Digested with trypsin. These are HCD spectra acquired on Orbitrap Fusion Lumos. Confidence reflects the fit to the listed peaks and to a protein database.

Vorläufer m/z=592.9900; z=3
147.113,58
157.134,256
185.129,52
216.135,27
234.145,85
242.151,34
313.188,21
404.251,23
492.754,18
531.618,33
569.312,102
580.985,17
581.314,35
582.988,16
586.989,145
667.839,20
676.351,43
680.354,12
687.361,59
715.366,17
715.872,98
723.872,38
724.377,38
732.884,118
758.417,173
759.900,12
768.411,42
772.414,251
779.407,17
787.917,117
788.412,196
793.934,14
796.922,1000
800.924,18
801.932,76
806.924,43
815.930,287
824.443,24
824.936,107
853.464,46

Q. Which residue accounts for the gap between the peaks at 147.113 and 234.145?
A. Peak-to-peak difference 87.032; matches serine (S), residue mass 87.032.

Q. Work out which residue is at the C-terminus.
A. The residue is lysine (K).

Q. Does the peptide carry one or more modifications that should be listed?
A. No, none.

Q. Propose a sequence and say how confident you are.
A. AIGALASSRRSSSEGLSK, probability 0.99

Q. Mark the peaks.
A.
796.922  y16++
815.930  b17++
157.134  a2+
772.414  b16++
788.412  y16-NH3++
586.989  precursor-H2O+++
787.917  y16-H2O++
569.312  y17+++
715.872  b15++
234.145  y2+
687.361  b14++
147.113  y1+
185.129  b2+
853.464  y17++
806.924  b17-H2O++
676.351  y13++
768.411  y15++
724.377  y14-NH3++
242.151  b3+
531.618  y16+++
216.135  y2-H2O+
404.251  y4+
313.188  b4+
667.839  y13-NH3++
759.900  y15-NH3++